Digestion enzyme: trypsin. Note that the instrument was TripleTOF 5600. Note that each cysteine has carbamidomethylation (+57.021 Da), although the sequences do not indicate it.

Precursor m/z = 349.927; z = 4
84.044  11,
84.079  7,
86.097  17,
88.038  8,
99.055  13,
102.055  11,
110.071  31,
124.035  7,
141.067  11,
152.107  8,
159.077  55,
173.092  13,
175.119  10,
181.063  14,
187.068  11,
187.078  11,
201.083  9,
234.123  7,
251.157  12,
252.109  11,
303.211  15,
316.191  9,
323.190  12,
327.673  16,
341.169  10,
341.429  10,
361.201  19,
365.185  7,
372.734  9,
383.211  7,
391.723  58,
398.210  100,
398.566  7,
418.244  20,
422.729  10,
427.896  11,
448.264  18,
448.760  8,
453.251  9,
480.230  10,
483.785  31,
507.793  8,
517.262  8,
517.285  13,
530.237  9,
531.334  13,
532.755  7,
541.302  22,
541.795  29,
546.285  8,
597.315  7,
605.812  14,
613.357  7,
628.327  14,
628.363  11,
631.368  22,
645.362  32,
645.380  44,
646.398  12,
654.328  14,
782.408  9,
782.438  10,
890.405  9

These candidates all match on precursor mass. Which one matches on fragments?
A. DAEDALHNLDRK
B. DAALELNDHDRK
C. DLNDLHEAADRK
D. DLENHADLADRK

The answer is A, DAEDALHNLDRK. Compare the matched b and y ions: 14 for A, 5 for B, 3 for C and 3 for D.

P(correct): 99%
Annotated peaks: 303.211: y2, 418.244: y3, 531.334: y4, 645.362: y5, 323.190: y5^2, 782.438: y6, 391.723: y6^2, 448.264: y7^2, 483.785: y8^2, 541.302: y9^2, 361.201: y9^3, 605.812: y10^2, 427.896: y11^3, 187.068: b2, 383.211: y6-NH3^2, 597.315: y10-NH3^2, 88.038: a1, 159.077: a2, 480.230: HNLD internal, 86.097: immonium L/I, 102.055: immonium E, 110.071: immonium H